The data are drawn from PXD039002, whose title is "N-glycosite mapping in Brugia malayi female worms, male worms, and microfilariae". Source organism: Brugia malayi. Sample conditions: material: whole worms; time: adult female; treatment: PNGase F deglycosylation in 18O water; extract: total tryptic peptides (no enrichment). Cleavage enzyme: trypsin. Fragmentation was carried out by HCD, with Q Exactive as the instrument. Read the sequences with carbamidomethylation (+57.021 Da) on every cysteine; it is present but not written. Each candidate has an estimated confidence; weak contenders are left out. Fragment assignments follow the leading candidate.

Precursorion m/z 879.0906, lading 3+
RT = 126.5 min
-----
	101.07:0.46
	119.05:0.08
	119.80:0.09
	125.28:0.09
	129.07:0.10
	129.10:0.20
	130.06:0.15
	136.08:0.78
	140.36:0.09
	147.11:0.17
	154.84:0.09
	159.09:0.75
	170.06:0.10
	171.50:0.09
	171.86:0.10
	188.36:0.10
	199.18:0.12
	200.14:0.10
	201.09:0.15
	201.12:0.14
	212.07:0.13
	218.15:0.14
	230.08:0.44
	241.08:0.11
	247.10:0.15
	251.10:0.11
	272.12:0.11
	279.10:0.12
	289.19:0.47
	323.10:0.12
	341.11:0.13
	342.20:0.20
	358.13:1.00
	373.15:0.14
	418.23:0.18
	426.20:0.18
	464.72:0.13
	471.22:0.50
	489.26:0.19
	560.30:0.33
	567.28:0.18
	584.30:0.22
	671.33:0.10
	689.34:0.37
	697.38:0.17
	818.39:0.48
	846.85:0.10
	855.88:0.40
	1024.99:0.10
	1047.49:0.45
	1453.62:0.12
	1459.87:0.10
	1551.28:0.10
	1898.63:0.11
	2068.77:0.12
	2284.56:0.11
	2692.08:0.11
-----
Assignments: 147.11 [y(1) +K] | 218.15 [y(2) +A] | 289.19 [y(3) +A] | 418.23 [y(4) +E] | 489.26 [y(5) +A] | 560.30 [y(6) +A] | 689.34 [y(7) +E] | 818.39 [y(8) +E] | 1047.49 [y(10) +TQ] | 855.88 [y(15) 2+] | 230.08 [b(2) +DN] | 358.13 [b(3) +Q] | 471.22 [b(4) +L] | 584.30 [b(5) +L] | 697.38 [b(6) +L] | 129.10 [y(1)-H2O] | 200.14 [y(2)-H2O] | 201.12 [y(2)-NH3] | 671.33 [y(7)-H2O] | 464.72 [y(9)-H2O 2+] | 212.07 [b(2)-H2O] | 341.11 [b(3)-NH3] | 567.28 [b(5)-NH3] | 201.09 [internal EA] | 251.10 [internal DY-CO] | 272.12 [internal EAA] | 279.10 [internal DY] | 342.20 [internal LLD] | 373.15 [internal WAD] | 101.07 [immonium Q] | 136.08 [immonium Y] | 159.09 [immonium W]
Possible sequences:
#1 DNQLLLDIWADYQTQEEAAEAAK: 99%
PTMs: none; Elemental formula: C115H175N29O42; Mass error: +1.9 ppm; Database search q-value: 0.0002; Source protein: BMA-MYO-3 (Bma-myo-3, A0A1P6BIP7); Taxon: Brugia malayi; Order taken from the database: D1-N2, D7-I8, W9-Q13, T14-Q15